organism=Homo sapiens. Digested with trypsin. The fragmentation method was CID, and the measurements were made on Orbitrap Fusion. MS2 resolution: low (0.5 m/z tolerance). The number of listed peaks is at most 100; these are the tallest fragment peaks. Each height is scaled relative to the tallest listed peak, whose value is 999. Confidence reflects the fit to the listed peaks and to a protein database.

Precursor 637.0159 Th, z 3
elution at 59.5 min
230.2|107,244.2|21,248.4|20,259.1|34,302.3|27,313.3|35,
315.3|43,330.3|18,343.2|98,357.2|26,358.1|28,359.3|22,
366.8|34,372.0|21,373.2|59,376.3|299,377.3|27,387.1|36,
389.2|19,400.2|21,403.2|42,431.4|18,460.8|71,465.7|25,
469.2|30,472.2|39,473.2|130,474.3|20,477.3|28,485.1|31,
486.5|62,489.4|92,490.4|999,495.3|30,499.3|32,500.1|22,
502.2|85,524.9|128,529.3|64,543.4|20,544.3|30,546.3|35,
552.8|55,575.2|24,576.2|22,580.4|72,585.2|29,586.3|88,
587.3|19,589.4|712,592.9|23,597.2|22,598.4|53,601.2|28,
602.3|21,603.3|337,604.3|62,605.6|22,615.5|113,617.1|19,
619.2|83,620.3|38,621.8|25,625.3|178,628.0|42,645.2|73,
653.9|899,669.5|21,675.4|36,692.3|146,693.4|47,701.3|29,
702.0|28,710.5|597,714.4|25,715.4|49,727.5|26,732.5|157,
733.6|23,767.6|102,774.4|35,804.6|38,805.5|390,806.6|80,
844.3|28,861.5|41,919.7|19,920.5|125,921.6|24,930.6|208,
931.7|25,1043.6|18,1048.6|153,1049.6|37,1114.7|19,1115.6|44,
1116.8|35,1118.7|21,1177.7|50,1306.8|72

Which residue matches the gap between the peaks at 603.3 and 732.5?
They sit 129.2 apart, and that matches glutamate (E) (residue mass 129.0).

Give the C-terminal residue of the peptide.
Lysine, written K.

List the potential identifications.
[TMT6plex]-EK[Acetyl]YIDQEELNK[TMT6plex], 99%

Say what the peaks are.
  376.3 y1
  377.3 y1 M+1
  460.8 b5++
  473.2 y2-NH3
  474.3 y2-NH3 M+1
  490.4 y2
  495.3 y6++
  524.9 b6++
  529.3 b2
  552.8 y7++
  589.4 b7++
  603.3 y3
  604.3 y3 M+1
  653.9 b8++
  675.4 b3-NH3
  692.3 b3
  693.4 b3 M+1
  710.5 b9++
  732.5 y4
  733.6 y4 M+1
  767.6 b10++
  805.5 b4
  806.6 b4 M+1
  861.5 y5
  920.5 b5
  921.6 b5 M+1
  1048.6 b6
  1049.6 b6 M+1
  1177.7 b7

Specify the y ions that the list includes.
y1, y2, y3, y4, y5, y6 and y7.

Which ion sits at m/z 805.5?
Assignment for m/z 805.5: b4, i.e. the first 4 residues (EKYI), charge 1+.

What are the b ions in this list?
b2, b3, b4, b5, b6, b7, b8, b9 and b10.

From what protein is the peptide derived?
Heat shock protein HSP 90-alpha A2 (HSP90AA2P, Q14568), residues 281 to 291; the same sequence is also encoded elsewhere (other genes: 3).